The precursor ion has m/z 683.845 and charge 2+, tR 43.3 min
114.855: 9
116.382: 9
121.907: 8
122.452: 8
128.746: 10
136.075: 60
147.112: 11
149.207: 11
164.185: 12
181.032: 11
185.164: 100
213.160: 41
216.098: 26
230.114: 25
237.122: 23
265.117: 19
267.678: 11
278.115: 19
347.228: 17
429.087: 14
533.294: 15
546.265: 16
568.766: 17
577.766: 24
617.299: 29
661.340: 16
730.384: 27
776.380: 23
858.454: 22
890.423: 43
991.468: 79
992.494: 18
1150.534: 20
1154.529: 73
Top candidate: LVYTNDQGETVK
Est. probability: 0.99
Formula: C59H95N15O22
Calculated mass: 1365.6776 Da
Matched intensity: 68%
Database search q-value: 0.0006
Observed mass: 1365.675 Da
Stretches of unproven order: L1-V2, G8-E9, T10-V11
Peak labels:
114.855: 9 <unknown>
116.382: 9 <unknown>
121.907: 8 <unknown>
122.452: 8 <unknown>
128.746: 10 <unknown>
136.075: 60 <imm. Y>
147.112: 11 <y(1)+>
149.207: 11 <unknown>
164.185: 12 <unknown>
181.032: 11 <unknown>
185.164: 100 <a(2)+>
213.160: 41 <b(2)+>
216.098: 26 <int TN>
230.114: 25 <unknown>
237.122: 23 <int YT-CO>
265.117: 19 <int YT>
267.678: 11 <unknown>
278.115: 19 <unknown>
347.228: 17 <y(3)+>
429.087: 14 <unknown>
533.294: 15 <y(5)+>
546.265: 16 <unknown>
568.766: 17 <y(10)-H2O++>
577.766: 24 <y(10)++>
617.299: 29 <unknown>
661.340: 16 <y(6)+>
730.384: 27 <unknown>
776.380: 23 <y(7)+>
858.454: 22 <unknown>
890.423: 43 <y(8)+>
991.468: 79 <y(9)+>
992.494: 18 <unknown>
1150.534: 20 <unknown>
1154.529: 73 <y(10)+>

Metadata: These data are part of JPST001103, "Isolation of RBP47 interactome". This sample is of Arabidopsis thaliana origin. The sample: material: leaf; extract: anti-GFP immunoprecipitate, on-bead tryptic digest. Cleavage enzyme: trypsin. Note that the instrument was LTQ Orbitrap.